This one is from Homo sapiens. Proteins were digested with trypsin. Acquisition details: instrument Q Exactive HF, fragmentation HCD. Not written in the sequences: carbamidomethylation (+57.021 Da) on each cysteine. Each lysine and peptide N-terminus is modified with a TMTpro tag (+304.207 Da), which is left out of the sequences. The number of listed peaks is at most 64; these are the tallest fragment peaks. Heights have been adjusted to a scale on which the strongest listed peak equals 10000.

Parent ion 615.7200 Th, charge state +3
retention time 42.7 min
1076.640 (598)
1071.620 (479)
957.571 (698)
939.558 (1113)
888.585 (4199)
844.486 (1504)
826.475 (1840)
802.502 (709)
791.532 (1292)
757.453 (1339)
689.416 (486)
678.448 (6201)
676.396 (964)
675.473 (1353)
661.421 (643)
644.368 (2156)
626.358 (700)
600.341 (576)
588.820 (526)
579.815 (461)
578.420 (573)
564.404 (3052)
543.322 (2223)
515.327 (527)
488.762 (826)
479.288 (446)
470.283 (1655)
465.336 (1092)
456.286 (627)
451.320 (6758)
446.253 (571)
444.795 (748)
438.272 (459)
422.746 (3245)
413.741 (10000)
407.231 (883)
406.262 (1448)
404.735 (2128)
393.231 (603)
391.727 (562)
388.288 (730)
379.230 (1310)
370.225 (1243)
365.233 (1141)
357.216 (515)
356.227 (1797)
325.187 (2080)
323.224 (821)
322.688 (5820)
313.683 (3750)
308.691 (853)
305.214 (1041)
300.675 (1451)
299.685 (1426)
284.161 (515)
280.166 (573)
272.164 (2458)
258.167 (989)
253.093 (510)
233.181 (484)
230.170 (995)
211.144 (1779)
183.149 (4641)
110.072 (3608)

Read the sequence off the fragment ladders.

The precursor sits at m/z 615.7200 with charge 3+, so the neutral mass is 1844.138 Da.

y-ion ladder, read starting at the C-terminus, from H2O plus a proton (19.018):
y1 451.320: +432.302 = K(+304.21)
y2 564.404: +113.084 = L/I
y3 678.448: +114.044 = N
y4 791.532: +113.084 = L/I
y5 888.585: +97.053 = P
From the last y ion up to MH+: 956.56 = a gap (residues unknown)

b ions in order from the N-terminus, measured from a proton (1.007):
b1 406.262: +405.255 = T with the terminal +304.21
b2 543.322: +137.060 = H
b3 644.368: +101.046 = T
b4 757.453: +113.085 = L/I
b5 844.486: +87.033 = S
b6 957.571: +113.085 = L/I

Match: THTISLPINLK, calculated mass 1844.138 Da. The steps do not tell L from I, so the letters chosen there are not shown by the ladders.

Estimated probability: 99%
Fragment ions: b5-18(2+) = 413.741, y1 = 451.320, y3 = 678.448, b3(2+) = 322.688, internal LP-28 = 183.149, y5 = 888.585, b3-18(2+) = 313.683, imm(H) = 110.072, b5(2+) = 422.746, y2 = 564.404, b2(2+) = 272.164, b2 = 543.322, b3 = 644.368, internal PIN = 325.187, b5-18 = 826.475, internal LP = 211.144, b6-18(2+) = 470.283, b5 = 844.486, b1 = 406.262, b4 = 757.453, b4(2+) = 379.230, y4 = 791.532, b4-18(2+) = 370.225, b6-18 = 939.558, cleaved tag = 305.214, y5(2+) = 444.795, b3-18 = 626.358, b6 = 957.571, y3-17 = 661.421, a2 = 515.327, internal LPIN = 438.272, b6(2+) = 479.288